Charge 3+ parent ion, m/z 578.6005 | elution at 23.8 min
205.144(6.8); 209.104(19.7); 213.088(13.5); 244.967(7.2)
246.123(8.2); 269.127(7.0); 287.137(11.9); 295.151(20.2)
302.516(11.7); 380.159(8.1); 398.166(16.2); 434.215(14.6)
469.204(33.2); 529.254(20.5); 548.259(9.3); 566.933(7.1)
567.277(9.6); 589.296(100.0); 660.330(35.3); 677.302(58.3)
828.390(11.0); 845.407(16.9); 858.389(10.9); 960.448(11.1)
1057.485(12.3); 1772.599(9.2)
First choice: HAPGAGGEPDGQAPTSER
Match confidence: 99%
Close rivals: none found
PTMs: none; Formula: C70H108N24O28; Monoisotopic mass: 1732.7765 Da; Mass error: +1.8 ppm; Matched intensity: 84%; Backbone bonds with an ion: 9 of 17; Protein match: Immunoglobulin superfamily containing leucine-rich repeat protein 2 (ISLR2, Q6UXK2); Location: 380-397; Organism: Homo sapiens; Measured neutral mass: 1732.780 Da
Peak identities: y5 589.296, b8 677.302, y6 660.330, internal PDGQA 469.204, y10^2 529.254, y5^2 295.151, b2 209.104, y8 845.407, internal PDGQ 398.166, b5 434.215, internal PD 213.088, y10 1057.485, y2-17 287.137, y9 960.448, y8-17 828.390, b7 548.259, b6^2 246.123

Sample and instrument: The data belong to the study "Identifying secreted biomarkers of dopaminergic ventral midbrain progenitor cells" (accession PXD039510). The sample was sourced from Homo sapiens. Recorded for this sample: method: label-free LC-MS/MS, Q Exactive HF-X. Digestion: trypsin. Fragment ions were generated by HCD.